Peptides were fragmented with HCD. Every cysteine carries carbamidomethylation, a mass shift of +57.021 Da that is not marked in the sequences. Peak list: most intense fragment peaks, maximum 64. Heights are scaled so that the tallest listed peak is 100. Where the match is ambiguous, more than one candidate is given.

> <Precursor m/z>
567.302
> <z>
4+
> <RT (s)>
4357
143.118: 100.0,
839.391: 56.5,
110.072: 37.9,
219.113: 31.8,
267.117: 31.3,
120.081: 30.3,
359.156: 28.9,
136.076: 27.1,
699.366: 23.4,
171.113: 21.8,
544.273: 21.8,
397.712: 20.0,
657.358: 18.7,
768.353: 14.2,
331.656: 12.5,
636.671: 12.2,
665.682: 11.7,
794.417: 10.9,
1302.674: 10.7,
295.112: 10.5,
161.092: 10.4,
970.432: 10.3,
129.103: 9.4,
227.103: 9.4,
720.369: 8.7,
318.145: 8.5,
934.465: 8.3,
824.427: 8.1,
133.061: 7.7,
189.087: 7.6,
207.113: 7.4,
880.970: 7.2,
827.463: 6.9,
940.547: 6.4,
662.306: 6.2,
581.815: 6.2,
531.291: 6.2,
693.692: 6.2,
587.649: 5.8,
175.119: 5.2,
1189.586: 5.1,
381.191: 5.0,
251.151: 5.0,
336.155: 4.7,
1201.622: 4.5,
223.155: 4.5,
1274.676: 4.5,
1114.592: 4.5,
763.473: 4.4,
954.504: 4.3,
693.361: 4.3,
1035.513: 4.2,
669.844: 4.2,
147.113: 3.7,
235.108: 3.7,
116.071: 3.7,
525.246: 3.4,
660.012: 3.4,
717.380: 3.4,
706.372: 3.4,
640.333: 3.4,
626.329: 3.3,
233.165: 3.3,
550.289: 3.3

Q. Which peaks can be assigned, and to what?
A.
133.06: y1+ +N
359.16: y3+ +PE
544.27: y5+ +GK
657.36: y6+ +I
794.42: y7+ +H
397.71: y7++
531.29: y10++ +PGL
581.82: y11++ +T
717.38: y13++ +RD
824.43: y15++ +VD
880.97: y16++ +L
587.65: y16+++
665.68: y18+++ +SF
699.37: y19+++ +T
171.11: b2+ +GI
1302.67: b12+
640.33: y6-NH3+
143.12: a2+
1274.68: a12+
161.09: int. TS-CO
189.09: int. TS
207.11: int. SF-CO
223.16: int. LH-CO
227.10: int. PE
235.11: int. SF
251.15: int. LH
318.15: int. TSF-H2O
336.16: int. TSF
110.07: H immonium
120.08: F immonium

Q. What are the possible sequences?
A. GITSFLVDRDTPGLHIGKPEN (firm)